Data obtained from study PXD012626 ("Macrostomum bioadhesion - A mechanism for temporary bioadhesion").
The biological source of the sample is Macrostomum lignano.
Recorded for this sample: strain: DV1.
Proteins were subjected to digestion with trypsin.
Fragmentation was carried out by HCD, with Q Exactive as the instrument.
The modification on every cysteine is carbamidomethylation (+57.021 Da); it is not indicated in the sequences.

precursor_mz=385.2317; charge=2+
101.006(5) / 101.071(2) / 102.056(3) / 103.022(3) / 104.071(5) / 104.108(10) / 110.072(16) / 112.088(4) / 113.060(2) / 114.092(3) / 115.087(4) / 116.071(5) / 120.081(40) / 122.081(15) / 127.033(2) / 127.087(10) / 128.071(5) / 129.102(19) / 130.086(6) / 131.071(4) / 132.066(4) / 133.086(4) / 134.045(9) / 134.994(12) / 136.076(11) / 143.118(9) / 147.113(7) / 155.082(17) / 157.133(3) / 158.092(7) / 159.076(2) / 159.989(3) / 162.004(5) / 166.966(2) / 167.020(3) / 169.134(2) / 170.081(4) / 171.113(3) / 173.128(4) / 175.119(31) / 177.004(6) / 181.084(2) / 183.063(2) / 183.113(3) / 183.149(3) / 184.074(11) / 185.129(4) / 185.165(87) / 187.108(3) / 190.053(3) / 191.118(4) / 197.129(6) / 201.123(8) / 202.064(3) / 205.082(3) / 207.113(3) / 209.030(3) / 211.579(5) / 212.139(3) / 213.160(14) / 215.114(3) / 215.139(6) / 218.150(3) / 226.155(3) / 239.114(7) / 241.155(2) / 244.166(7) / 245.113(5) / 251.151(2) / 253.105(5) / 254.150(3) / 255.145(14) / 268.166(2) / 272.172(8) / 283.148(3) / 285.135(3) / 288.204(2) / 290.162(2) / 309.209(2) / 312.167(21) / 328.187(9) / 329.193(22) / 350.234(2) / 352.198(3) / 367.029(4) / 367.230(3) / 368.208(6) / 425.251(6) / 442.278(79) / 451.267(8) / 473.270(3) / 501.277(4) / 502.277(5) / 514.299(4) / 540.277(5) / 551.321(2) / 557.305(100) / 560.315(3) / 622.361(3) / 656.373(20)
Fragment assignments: 175.12 = y1 +R | 272.17 = y2 +P | 329.19 = y3 +G | 442.28 = y4 +I | 557.31 = y5 +D | 656.37 = y6 +V | 213.16 = b2 +LV | 328.19 = b3 +D | 158.09 = y1-NH3 | 255.15 = y2-NH3 | 312.17 = y3-NH3 | 425.25 = y4-NH3 | 540.28 = y5-NH3 | 185.17 = a2 | 127.09 = int GP-CO | 143.12 = int IG-CO | 155.08 = int GP | 171.11 = int IG | 268.17 = int IGP | 112.09 = imm. R-NH3
Putative IDs:
- LVDIGPR [very high, 99%]
PTMs: none; Molecular formula: C34H60N10O10; Calculated monoisotopic mass: 768.4494 Da; Precursor mass error: -0.7 ppm; Share of listed intensity explained: 53%; Cleavages seen: 6 of 6; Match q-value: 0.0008